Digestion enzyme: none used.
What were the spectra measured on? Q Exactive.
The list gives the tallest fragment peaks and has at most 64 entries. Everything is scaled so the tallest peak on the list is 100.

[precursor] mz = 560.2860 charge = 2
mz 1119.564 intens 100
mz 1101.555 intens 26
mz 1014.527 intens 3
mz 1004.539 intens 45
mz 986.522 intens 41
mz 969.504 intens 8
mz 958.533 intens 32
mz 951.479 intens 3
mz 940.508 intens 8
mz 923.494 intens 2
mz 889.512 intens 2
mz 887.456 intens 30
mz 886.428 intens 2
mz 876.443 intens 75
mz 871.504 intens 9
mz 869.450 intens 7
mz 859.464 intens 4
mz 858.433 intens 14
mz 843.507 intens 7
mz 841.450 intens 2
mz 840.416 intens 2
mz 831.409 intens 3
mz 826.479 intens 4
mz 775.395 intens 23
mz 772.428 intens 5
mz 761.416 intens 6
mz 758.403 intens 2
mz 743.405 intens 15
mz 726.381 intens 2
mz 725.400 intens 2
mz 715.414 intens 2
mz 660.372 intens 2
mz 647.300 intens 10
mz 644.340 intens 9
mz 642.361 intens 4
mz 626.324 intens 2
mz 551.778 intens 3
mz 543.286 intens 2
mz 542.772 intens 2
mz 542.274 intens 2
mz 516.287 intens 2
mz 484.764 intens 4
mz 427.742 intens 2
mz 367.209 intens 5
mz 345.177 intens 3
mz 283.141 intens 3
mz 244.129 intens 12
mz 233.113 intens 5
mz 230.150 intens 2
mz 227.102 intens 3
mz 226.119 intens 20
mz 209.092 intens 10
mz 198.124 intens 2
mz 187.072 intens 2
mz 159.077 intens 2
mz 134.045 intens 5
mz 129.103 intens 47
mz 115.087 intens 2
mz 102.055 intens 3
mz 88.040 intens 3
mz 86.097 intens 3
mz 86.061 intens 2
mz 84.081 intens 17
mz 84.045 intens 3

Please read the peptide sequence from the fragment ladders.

Precursor m/z 560.2860 at 2+ works out to 1118.557 Da neutral mass.

Stepping through the y ions from the C-terminus, beginning from water plus a proton (19.018):
y1 134.045: +115.027 = D
y2 233.113: +99.068 = V
y(n) 647.300: +414.187 = an unassigned stretch
y(n) 775.395: +128.095 = K
y(n) 876.443: +101.048 = T
y(n) 1004.539: +128.096 = K
From: last y ion; to: whole peptide (MH+); difference: 115.03 = D

b series read N-terminus first; origin at a proton (1.007):
b2 244.129: +243.122 = a gap that fits D + K, or R + S (order open)
b3 345.177: +101.048 = T
b(n) 887.456: +542.279 = an unassigned stretch
b(n) 986.522: +99.066 = V
Step from the last b ion to MH+ less water: 115.03 = D

Together the steps give DKTK(414.187 Da)VD, with each open stretch written as its mass.

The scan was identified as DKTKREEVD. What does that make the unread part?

414.187 Da is REE, whose residues add up to 414.186.
Its calculated mass is 1118.557 Da, and the precursor gives 1118.557.

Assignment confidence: 99%
Fragment ions:
134.045 → y1
233.113 → y2
647.300 → y5
775.395 → y6
876.443 → y7
1004.539 → y8
244.129 → b2
345.177 → b3
887.456 → b7
986.522 → b8
858.433 → y7-H2O
226.119 → b2-H2O
227.102 → b2-NH3
869.450 → b7-H2O
969.504 → b8-NH3
484.764 → b8-H2O++
88.040 → a1
859.464 → a7
958.533 → a8
551.778 → prec-NH3++
1119.564 → prec
230.150 → int(KT)
543.286 → int(KREE)
84.045 → imm E-H2O
84.081 → imm K-NH3
102.055 → imm E